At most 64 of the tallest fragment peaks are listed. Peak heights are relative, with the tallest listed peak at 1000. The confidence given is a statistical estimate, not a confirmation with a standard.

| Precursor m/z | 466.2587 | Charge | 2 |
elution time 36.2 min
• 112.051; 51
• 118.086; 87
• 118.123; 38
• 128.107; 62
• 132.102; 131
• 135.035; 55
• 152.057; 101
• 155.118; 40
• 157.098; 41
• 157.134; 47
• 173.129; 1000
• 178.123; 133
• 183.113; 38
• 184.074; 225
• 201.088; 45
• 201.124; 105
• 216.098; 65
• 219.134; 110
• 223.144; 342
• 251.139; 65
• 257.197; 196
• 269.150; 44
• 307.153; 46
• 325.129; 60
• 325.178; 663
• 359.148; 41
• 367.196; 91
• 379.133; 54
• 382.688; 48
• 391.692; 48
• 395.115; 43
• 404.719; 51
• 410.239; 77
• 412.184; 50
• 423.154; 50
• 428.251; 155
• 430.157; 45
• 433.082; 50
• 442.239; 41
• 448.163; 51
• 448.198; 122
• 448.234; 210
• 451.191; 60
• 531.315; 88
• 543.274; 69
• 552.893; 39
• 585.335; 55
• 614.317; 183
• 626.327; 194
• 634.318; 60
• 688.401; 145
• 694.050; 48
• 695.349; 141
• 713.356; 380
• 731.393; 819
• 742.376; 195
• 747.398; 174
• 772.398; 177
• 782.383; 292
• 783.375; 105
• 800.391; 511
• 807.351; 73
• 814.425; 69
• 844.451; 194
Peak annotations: a2 (173.129) | y7 (731.393) | b6 (614.317) | b4 (428.251) | y1 (132.102) | y2 (219.134) | b2 (201.124) | b4-H2O (410.239) | b5 (543.274) | b2-H2O (183.113)
Potential peptides:
#1 SILNDAVSI | favoured, 75%
#2 SLLNDAVTV | outside chance, 15%
The fragments do not clearly separate these candidates.

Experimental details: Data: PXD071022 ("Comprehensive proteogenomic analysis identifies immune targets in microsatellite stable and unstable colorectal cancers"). Source species: Homo sapiens. The workflow contained no protease digestion step. Spectra from Orbitrap Ascend.